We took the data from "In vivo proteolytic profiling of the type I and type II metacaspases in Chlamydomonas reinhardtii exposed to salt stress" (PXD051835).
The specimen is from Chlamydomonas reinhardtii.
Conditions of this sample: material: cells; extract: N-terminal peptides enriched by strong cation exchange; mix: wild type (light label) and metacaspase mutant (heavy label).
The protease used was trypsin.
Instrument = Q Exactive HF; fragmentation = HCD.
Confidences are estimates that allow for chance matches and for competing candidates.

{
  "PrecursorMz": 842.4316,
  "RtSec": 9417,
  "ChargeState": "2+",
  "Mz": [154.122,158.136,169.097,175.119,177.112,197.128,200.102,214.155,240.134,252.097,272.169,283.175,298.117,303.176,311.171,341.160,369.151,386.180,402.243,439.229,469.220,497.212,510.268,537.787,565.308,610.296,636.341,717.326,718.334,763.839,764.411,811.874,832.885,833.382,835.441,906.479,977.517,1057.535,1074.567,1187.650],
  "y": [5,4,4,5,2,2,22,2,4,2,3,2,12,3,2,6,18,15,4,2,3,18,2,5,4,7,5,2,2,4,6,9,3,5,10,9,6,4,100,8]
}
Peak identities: [(175.119, "y1"), (303.176, "y2"), (402.243, "y3"), (565.308, "y4"), (636.341, "y5"), (835.441, "y7"), (906.479, "y8"), (977.517, "y9"), (1074.567, "y10"), (537.787, "y10²⁺"), (1187.650, "y11"), (298.117, "b2"), (369.151, "b3"), (497.212, "b4"), (610.296, "b5"), (1057.535, "y10-NH3"), (341.160, "a3"), (469.220, "a4"), (169.097, "internal PA"), (200.102, "internal AQ"), (240.134, "internal PAA"), (311.171, "internal PAAA"), (386.180, "internal WAQ"), (439.229, "internal PAAAQ"), (510.268, "internal PAAAQA")]
Candidate: [Gln->pyro-Glu]-QWAQLPAAAQAYVQR
Certainty: high, 99%
Explained intensity: 84%
From protein: Adenylosuccinate synthetase, chloroplastic (PURA, A8IW34)
Protein's organism: Chlamydomonas reinhardtii
Residues whose order the peaks leave open: Q1-W2, A9-Q10